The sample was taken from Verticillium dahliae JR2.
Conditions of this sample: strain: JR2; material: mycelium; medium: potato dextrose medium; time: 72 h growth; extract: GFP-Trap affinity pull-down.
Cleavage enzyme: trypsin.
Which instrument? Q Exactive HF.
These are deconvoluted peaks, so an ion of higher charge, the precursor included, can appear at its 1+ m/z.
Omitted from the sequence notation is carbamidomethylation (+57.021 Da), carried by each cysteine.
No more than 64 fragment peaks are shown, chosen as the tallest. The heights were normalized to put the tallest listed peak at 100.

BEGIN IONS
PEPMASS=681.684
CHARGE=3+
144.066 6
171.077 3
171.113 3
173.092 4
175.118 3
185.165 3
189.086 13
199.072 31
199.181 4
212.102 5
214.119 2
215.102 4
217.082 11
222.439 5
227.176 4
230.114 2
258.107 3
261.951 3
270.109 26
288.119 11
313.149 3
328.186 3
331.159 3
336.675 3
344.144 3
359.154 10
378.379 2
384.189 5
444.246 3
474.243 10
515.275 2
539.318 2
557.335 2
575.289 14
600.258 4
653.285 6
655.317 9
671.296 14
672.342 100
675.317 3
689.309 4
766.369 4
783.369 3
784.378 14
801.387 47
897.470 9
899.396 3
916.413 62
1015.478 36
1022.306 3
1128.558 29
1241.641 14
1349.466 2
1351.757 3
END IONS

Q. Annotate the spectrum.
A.
- y1+ +R, 175.12
- y4+ +GQN, 474.24
- y5+ +T, 575.29
- y6+ +P, 672.34
- y6++, 336.68
- y7+ +E, 801.39
- y8+ +D, 916.41
- y9+ +V, 1015.48
- y10+ +I, 1128.56
- y11+ +I, 1241.64
- b2+ +DT, 217.08
- b3+ +A, 288.12
- b4+ +A, 359.15
- b8+, 689.31
- y6-NH3+, 655.32
- y7-H2O+, 783.37
- y8-NH3+, 899.40
- b2-H2O+, 199.07
- b3-H2O+, 270.11
- b7-H2O+, 600.26
- b8-H2O+, 671.30
- b9-H2O+, 784.38
- b10-H2O+, 897.47
- a2+, 189.09
- a4+, 331.16
- internal-TA, 173.09
- internal-II-CO, 199.18
- internal-ATG-H2O, 212.10
- internal-VD, 215.10
- internal-II, 227.18
- internal-ATG, 230.11
- internal-IVD, 328.19
- internal-VDE, 344.14
- internal-PTGQ, 384.19

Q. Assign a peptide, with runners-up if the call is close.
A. DTAATGTAIIIVDEPTGQNR [almost certain]

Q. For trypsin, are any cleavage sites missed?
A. Missed sites: 0.

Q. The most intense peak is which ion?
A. The ion y6+ accounts for m/z 672.342: the last 6 residues (PTGQNR), charge 1+.

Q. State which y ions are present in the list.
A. y1, y4, y5, y6, y7, y8, y9, y10 and y11.